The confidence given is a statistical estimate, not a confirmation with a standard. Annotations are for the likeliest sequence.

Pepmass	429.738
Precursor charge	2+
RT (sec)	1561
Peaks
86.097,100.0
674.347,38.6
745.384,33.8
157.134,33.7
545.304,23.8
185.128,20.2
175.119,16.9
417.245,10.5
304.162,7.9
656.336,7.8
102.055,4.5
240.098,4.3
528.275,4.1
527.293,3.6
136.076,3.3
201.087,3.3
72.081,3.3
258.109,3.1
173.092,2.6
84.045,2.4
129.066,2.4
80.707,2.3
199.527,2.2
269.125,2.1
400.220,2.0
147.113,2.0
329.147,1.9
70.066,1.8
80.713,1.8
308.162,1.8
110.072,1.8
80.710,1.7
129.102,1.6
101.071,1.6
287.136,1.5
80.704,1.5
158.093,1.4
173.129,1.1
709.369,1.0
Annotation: 175.119 = y(1) +R, 304.162 = y(2) +E, 417.245 = y(3) +L, 545.304 = y(4) +Q, 674.347 = y(5) +E, 745.384 = y(6) +A, 185.128 = b(2) +LA, 158.093 = y(1)-NH3, 287.136 = y(2)-NH3, 400.220 = y(3)-NH3, 527.293 = y(4)-H2O, 528.275 = y(4)-NH3, 656.336 = y(5)-H2O, 157.134 = a(2), 173.092 = int. AE-CO, 201.087 = int. AE, 240.098 = int. EQ-H2O, 258.109 = int. EQ, 329.147 = int. AEQ, 84.045 = imm E-H2O, 86.097 = imm L/I, 101.071 = imm Q, 102.055 = imm E
Best candidate: LAEQLER
Probability correct: 70%
Other candidates: IAEQIER, probability 30%
Mass alone cannot separate the I and L versions.

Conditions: Sample organism: Schistosoma mansoni. Experimental condition: material: esophageal fragment; time: adult, 45 days after mouse infection. Proteins were digested with trypsin.